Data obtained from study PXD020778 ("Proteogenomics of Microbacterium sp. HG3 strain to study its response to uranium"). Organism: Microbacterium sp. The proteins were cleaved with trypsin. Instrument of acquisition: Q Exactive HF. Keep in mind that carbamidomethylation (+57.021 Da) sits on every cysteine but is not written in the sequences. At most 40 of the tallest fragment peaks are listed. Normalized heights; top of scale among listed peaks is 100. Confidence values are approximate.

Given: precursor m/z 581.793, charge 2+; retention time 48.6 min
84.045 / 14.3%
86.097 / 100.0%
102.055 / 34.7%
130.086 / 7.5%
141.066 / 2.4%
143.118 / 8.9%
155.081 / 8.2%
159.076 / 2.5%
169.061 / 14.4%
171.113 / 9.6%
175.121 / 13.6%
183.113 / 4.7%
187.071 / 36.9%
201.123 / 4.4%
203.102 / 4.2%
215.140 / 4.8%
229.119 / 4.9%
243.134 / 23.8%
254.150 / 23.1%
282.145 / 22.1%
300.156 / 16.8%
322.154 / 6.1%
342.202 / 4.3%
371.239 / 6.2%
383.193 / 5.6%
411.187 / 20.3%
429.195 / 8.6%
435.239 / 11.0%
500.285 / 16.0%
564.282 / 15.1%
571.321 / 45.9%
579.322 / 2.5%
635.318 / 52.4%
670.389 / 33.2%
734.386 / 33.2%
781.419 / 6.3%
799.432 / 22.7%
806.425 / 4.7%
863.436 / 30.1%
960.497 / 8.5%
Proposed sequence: EGLEVAELM[Oxidation]R
Assignment confidence: very strong
Elemental formula: C48H83N13O18S | Theoretical neutral mass: 1161.5700 Da | Explained intensity: 89% | Backbone bonds with an ion: 8 of 9 | Order not shown by the fragments: E1-G2
Assignments:
84.045 / 14.3% (Imm-E-H2O)
86.097 / 100.0% (Imm-L/I)
102.055 / 34.7% (a1)
130.086 / 7.5% (none)
141.066 / 2.4% (none)
143.118 / 8.9% (internal GL-CO)
155.081 / 8.2% (none)
159.076 / 2.5% (a2)
169.061 / 14.4% (b2-H2O)
171.113 / 9.6% (internal GL)
175.121 / 13.6% (y1)
183.113 / 4.7% (none)
187.071 / 36.9% (b2)
201.123 / 4.4% (internal EV-CO)
203.102 / 4.2% (none)
215.140 / 4.8% (internal LE-CO)
229.119 / 4.9% (internal EV)
243.134 / 23.8% (internal LE)
254.150 / 23.1% (none)
282.145 / 22.1% (b3-H2O)
300.156 / 16.8% (b3)
322.154 / 6.1% (y2)
342.202 / 4.3% (internal LEV)
371.239 / 6.2% (y3-CH4SO)
383.193 / 5.6% (none)
411.187 / 20.3% (b4-H2O)
429.195 / 8.6% (b4)
435.239 / 11.0% (y3)
500.285 / 16.0% (y4-CH4SO)
564.282 / 15.1% (y4)
571.321 / 45.9% (y5-CH4SO)
579.322 / 2.5% (none)
635.318 / 52.4% (y5)
670.389 / 33.2% (y6-CH4SO)
734.386 / 33.2% (y6)
781.419 / 6.3% (none)
799.432 / 22.7% (y7-CH4SO)
806.425 / 4.7% (none)
863.436 / 30.1% (y7)
960.497 / 8.5% (none)